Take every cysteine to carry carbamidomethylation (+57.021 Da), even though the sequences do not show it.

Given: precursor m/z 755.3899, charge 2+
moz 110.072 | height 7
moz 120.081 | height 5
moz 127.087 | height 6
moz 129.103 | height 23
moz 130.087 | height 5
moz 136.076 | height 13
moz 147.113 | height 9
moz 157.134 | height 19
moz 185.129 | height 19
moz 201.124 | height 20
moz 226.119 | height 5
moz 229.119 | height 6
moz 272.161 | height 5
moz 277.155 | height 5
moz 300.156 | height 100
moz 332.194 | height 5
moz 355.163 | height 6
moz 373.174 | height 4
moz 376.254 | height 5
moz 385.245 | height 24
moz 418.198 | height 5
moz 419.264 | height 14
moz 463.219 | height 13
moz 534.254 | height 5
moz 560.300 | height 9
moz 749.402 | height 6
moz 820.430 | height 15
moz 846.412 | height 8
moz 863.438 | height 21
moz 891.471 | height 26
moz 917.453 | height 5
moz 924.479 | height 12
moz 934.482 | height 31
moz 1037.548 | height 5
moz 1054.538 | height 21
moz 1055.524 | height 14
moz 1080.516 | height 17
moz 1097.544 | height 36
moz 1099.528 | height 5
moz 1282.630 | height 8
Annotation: 147.113 (y1+), 419.264 (y3+), 749.402 (y6+), 863.438 (y7+), 934.482 (y8+), 1097.544 (y9+), 185.129 (b2+), 300.156 (b3+), 129.103 (y1-H2O+), 130.087 (y1-NH3+), 846.412 (y7-NH3+), 917.453 (y8-NH3+), 1080.516 (y9-NH3+), 157.134 (a2+), 272.161 (a3+), 201.124 (int. DI-CO), 229.119 (int. DI), 277.155 (int. IY), 463.219 (int. ADIY), 136.076 (Y immonium)
Top hit: IADIYANCGITK[Carbamyl]K [probable, 85%]; or something else [unlikely, 15%]
Modified residues: carbamylation on K12; Elemental formula: C65H108N18O21S; Theoretical neutral mass: 1508.7657 Da; Precursor mass error: -0.3 ppm; Matched intensity: 66%; Bond coverage: 8 of 12; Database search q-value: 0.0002; From protein: Phosphopentomutase (deoB, A0AAW6S8W1); Order not shown by the fragments: I1-A2, C8-I10, T11-K12

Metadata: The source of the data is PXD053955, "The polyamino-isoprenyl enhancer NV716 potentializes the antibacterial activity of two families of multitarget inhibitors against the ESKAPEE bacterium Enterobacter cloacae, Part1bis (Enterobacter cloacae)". Sample species: Enterobacter cloacae. Experimental condition: strain: ATCC 23355; material: cell lysate; extract: streptavidin enrichment of click-labelled proteins. The peptides result from digestion with trypsin. Mass spectrometer used: Q Exactive Plus. Note that fragments of known charge are reported as if singly charged.